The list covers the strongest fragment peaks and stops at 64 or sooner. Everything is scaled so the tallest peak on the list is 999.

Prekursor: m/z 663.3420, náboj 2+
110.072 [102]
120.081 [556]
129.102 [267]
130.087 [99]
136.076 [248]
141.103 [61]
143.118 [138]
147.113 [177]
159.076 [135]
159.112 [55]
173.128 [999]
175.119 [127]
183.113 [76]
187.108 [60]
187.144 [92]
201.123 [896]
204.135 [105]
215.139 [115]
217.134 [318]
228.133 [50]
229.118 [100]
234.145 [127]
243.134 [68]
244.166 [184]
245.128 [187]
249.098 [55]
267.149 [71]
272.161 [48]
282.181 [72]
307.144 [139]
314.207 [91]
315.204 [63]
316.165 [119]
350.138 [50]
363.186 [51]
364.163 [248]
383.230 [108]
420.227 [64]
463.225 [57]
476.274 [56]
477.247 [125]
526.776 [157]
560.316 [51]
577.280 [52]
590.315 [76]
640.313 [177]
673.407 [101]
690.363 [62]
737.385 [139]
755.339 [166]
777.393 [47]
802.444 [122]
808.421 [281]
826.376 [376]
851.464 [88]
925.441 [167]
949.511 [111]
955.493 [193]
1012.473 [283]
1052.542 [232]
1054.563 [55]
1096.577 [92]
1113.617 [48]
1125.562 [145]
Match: SILSVAD[+57.0215]YLC[+57.0215]K
How sure: doubtful
Neutral mass: 1324.669 Da
Peak labels: 129.10: y1-H2O | 130.09: y1-NH3 | 136.08: imm Y | 147.11: y1 | 159.11: internal SV-CO | 173.13: a2 | 183.11: b2-H2O | 187.11: internal SV | 201.12: b2 | 307.14: y2 | 314.21: b3 | 383.23: b4-H2O | 420.23: y3 | 463.23: y7++ | 755.34: y5 | 826.38: y6 | 925.44: y7 | 1012.47: y8 | 1125.56: y9

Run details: This sample is of Tenebrio molitor origin. Recorded for this sample: material: ovary; time: 1 days post-eclosion. enzyme=trypsin. Instrument: Q Exactive HF; fragmentation: HCD.